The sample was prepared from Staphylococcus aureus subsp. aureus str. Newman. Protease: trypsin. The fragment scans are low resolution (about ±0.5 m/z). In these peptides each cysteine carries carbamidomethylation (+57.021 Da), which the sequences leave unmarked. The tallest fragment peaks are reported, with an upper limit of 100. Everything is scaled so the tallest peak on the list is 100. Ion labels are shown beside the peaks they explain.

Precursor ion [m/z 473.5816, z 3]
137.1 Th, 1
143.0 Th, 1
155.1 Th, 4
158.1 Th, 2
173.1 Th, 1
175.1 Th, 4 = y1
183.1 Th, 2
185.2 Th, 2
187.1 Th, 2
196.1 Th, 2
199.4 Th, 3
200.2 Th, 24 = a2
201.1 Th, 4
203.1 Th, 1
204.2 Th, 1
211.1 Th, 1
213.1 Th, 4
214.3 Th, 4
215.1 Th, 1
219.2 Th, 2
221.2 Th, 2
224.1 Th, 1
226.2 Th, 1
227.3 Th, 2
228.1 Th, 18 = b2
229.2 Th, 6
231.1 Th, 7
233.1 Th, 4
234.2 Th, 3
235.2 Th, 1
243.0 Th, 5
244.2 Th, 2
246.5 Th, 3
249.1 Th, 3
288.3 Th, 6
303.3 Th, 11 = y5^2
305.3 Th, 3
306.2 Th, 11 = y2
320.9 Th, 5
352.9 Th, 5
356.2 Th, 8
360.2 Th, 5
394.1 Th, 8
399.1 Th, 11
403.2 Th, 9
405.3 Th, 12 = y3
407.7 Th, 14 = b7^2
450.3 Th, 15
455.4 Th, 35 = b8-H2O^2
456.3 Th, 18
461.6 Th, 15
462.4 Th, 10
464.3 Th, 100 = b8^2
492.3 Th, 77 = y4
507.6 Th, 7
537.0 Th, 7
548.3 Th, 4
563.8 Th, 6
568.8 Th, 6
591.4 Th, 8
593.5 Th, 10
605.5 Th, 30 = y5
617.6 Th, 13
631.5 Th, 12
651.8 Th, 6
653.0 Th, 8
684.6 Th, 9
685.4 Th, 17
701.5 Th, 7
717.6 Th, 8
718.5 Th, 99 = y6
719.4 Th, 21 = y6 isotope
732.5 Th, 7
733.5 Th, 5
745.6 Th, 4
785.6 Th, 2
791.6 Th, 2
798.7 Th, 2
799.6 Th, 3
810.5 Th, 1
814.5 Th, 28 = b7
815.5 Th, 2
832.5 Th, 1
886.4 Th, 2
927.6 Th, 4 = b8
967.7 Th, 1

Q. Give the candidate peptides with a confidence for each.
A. VKENDDLISVMR
Reliability: almost certain
Alternatives: none

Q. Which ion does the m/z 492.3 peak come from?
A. For m/z 492.3, the assignment is y4: the last 4 residues (SVMR), charge 1+.

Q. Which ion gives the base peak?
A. The peak at m/z 464.3 comes from b8^2, that is, the first 8 residues (VKENDDLI), charge 2+.